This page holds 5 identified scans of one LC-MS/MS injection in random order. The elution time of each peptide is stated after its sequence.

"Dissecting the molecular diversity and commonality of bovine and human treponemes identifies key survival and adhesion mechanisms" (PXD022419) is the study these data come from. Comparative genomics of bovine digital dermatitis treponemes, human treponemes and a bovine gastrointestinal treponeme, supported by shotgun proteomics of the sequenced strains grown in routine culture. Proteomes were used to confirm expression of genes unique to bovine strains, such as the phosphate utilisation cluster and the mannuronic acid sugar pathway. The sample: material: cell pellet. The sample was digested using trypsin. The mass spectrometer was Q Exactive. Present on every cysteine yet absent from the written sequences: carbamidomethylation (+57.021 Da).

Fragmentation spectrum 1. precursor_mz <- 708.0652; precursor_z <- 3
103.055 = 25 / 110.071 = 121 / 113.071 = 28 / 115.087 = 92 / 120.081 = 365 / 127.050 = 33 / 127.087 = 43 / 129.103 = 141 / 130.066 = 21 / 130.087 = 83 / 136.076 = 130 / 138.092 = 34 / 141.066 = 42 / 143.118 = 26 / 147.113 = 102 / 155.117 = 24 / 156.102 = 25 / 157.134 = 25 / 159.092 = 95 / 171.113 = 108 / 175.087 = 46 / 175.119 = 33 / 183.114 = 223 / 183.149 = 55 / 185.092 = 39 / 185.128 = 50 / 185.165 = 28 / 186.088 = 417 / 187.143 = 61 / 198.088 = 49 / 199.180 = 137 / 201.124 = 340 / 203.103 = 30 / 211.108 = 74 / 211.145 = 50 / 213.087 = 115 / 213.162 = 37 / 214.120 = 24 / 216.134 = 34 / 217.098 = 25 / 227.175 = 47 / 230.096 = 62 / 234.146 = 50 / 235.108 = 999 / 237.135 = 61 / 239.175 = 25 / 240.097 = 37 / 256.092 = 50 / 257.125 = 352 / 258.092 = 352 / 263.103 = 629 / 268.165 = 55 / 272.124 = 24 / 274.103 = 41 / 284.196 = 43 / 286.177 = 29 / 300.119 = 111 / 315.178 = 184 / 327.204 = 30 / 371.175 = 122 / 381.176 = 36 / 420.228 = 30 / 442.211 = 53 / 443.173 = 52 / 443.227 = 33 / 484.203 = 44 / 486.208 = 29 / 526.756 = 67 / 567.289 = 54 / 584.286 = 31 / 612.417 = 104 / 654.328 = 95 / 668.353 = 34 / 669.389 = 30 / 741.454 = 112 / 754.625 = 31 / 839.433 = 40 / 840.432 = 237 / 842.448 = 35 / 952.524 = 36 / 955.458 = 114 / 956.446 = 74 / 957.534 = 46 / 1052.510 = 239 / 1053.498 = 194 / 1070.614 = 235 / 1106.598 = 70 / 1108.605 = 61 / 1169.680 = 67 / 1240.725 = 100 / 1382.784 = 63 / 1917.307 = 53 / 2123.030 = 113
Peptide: NAALPCIAAAVLTDEPVRLK (confidence 0.99)
Fragment assignments: y1-H2O (129.103), y1-NH3 (130.087), y1 (147.113), b2 (186.088), b3-NH3 (240.097), b3 (257.125), y7-NH3²⁺ (420.228), y5 (612.417), y6 (741.454), y8 (957.534), y9 (1070.614), y10 (1169.680), y11 (1240.725), y13 (1382.784)
RT: 67.0 min

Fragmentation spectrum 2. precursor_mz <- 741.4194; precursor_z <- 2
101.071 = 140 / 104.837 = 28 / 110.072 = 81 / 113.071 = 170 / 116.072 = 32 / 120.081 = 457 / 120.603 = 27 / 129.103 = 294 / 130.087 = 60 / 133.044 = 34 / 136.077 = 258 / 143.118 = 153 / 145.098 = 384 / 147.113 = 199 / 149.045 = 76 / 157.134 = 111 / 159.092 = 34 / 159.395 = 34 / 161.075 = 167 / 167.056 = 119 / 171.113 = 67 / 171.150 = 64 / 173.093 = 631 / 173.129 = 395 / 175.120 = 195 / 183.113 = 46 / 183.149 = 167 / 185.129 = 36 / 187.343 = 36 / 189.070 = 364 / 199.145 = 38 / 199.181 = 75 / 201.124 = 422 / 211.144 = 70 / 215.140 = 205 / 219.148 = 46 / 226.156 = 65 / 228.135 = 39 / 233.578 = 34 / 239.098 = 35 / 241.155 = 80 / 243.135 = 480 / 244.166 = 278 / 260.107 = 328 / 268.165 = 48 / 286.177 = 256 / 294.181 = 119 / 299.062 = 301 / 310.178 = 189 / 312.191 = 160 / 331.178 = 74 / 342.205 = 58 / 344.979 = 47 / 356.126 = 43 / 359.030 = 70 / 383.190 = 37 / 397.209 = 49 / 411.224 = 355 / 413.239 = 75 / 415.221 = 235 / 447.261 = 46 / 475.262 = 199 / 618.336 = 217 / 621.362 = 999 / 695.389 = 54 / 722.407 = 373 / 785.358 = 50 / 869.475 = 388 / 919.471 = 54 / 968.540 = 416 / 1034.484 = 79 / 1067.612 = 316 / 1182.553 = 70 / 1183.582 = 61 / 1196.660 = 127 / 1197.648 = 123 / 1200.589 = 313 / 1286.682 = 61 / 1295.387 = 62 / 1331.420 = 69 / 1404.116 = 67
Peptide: TAIEVVFTPITYK (confidence 0.99)
Fragment assignments: imm. F (120.081), y1-H2O (129.103), y1-NH3 (130.087), imm. Y (136.077), a2 (145.098), y1 (147.113), internal-AI-CO (157.134), internal-VV-CO (171.150), b2 (173.093), internal-PI-CO (183.149), internal-AI (185.129), internal-VV (199.145), internal-PI (211.144), internal-IT (215.140), internal-IE (243.135), b3-H2O (268.165), b3 (286.177), internal-TPI-H2O (294.181), y2 (310.178), internal-TPI (312.191), internal-IEV (342.205), b4-H2O (397.209), y3 (411.224), internal-AIEV (413.239), b4 (415.221), internal-VVFT (447.261), y5 (621.362), y6 (722.407), y7 (869.475), y8 (968.540), y9 (1067.612), y10 (1196.660)
RT: 63.0 min

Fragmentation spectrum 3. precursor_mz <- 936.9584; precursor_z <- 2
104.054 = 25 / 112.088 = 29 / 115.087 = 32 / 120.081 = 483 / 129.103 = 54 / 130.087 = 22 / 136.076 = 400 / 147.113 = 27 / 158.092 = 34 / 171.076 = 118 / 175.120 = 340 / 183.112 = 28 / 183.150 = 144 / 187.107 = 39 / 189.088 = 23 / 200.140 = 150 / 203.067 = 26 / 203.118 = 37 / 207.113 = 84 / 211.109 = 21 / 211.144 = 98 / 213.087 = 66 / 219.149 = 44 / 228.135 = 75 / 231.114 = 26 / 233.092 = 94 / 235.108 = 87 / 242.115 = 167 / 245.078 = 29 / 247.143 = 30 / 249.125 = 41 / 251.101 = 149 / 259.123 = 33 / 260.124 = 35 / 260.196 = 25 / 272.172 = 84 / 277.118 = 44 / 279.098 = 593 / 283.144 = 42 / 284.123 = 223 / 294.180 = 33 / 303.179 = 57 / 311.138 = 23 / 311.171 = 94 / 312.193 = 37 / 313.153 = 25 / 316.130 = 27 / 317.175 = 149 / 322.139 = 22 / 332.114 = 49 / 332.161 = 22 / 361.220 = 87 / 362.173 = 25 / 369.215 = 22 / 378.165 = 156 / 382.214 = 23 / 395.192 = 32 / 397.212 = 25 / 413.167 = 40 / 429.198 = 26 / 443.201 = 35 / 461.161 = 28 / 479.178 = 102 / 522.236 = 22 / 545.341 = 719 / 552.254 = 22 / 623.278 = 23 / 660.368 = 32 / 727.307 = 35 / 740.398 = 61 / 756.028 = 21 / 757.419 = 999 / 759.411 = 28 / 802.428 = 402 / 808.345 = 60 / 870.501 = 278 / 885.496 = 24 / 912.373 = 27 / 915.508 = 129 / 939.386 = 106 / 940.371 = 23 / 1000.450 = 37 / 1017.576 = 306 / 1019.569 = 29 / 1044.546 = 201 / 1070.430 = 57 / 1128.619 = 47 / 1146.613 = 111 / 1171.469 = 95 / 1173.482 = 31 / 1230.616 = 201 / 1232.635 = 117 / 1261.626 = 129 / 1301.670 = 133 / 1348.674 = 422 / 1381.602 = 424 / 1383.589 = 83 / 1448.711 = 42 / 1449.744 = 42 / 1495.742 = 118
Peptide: YDVFSDEFIPDALSVR (confidence 0.99)
Fragment assignments: imm. R-NH3 (112.088), imm. F (120.081), imm. Y (136.076), y1-NH3 (158.092), y1 (175.120), internal-IP-CO (183.150), internal-SV (187.107), internal-SD (203.067), internal-FS-CO (207.113), internal-IP (211.144), internal-PD (213.087), internal-VF-CO (219.149), internal-FS (235.108), internal-DE (245.078), internal-VF (247.143), internal-EF-CO (249.125), a2 (251.101), internal-EF (277.118), b2 (279.098), internal-PDA (284.123), y3 (361.220), internal-DVF (362.173), b3 (378.165), internal-IPDA (397.212), internal-FSDE (479.178), y5 (545.341), y6 (660.368), y7-NH3 (740.398), y7 (757.419), y8 (870.501), y9 (1017.576), y10-H2O (1128.619), y10 (1146.613), y11 (1261.626), y12 (1348.674), b12-H2O (1381.602), y13 (1495.742)
Likely co-fragmented peptide: TSAYFAWEIPLSIGCR (2+), giving b2 (189.088), b3 (260.124), y7 (802.428), y8 (915.508), y9 (1044.546), y11 (1301.670)
RT: 76.1 min

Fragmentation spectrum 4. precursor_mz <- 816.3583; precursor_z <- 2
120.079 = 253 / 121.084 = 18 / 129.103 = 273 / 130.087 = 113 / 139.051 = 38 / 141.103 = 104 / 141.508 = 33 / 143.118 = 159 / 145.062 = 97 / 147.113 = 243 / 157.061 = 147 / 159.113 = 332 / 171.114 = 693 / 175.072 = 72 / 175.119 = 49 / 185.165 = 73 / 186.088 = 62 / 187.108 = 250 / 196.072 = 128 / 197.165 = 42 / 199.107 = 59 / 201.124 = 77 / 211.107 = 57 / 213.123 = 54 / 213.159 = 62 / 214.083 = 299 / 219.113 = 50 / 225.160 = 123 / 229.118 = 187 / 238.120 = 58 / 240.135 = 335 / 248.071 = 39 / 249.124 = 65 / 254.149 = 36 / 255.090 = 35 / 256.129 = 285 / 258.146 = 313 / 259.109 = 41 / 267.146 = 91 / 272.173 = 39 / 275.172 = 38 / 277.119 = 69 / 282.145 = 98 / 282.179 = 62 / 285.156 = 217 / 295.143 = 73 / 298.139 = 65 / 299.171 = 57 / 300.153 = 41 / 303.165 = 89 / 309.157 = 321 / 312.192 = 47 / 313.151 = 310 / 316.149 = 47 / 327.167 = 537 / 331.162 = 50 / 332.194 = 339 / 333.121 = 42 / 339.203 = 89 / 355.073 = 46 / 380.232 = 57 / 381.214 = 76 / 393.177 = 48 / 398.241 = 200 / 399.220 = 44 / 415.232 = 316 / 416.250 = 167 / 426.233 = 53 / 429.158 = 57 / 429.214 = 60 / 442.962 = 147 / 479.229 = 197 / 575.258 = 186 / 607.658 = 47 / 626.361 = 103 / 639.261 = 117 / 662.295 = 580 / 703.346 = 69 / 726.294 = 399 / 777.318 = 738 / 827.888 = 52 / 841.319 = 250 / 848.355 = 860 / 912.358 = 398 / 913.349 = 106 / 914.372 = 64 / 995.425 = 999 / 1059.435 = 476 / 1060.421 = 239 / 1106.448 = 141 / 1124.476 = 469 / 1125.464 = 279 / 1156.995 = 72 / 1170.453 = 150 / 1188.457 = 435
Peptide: LGSSVEFADSCM(ox)GQK (confidence 0.99)
Fragment assignments: imm. F (120.079), y1-H2O (129.103), y1-NH3 (130.087), a2 (143.118), y1 (147.113), b2 (171.114), b3-H2O (240.135), b3 (258.146), y2 (275.172), internal-SVE-H2O (298.139), internal-SVE (316.149), b4-H2O (327.167), internal-GSSV (331.162), y3 (332.194), y4-CH4SO (415.232), b5-H2O (426.233), y4 (479.229), y5 (639.261), y6-CH4SO (662.295), y6 (726.294), y7-CH4SO (777.318), y7 (841.319), y8-CH4SO (848.355), y8 (912.358), y9-CH4SO (995.425), y9 (1059.435), y10-CH4SO (1124.476), y10-H2O (1170.453)
RT: 35.8 min

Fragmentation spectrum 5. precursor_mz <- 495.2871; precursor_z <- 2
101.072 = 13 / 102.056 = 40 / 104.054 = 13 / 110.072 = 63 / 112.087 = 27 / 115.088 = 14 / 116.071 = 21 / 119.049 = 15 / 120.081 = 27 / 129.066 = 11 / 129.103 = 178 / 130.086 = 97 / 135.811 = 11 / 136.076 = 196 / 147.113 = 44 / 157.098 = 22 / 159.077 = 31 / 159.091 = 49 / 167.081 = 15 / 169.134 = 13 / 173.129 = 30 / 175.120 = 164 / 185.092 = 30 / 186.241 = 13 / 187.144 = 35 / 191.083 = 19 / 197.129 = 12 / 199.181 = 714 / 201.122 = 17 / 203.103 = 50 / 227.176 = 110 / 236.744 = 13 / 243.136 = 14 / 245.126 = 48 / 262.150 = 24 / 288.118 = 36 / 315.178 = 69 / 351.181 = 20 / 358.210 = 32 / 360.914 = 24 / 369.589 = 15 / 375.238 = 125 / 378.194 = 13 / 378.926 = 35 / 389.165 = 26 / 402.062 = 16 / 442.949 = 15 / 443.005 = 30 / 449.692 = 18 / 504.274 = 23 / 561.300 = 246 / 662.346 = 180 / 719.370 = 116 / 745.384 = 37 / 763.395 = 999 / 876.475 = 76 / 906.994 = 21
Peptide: LITTGELSR (confidence 0.99)
Fragment assignments: imm. E (102.056), imm. R-NH3 (112.087), internal-TG (159.077), internal-LS-CO (173.129), y1 (175.120), internal-TT-H2O (185.092), a2 (199.181), internal-LS (201.122), internal-TT (203.103), b2 (227.176), internal-EL (243.136), y2-NH3 (245.126), y2 (262.150), internal-TGE (288.118), y3-NH3 (358.210), y3 (375.238), internal-TTGE (389.165), y4 (504.274), y5 (561.300), y6 (662.346), y7-H2O (745.384), y7 (763.395), y8 (876.475)
RT: 34.2 min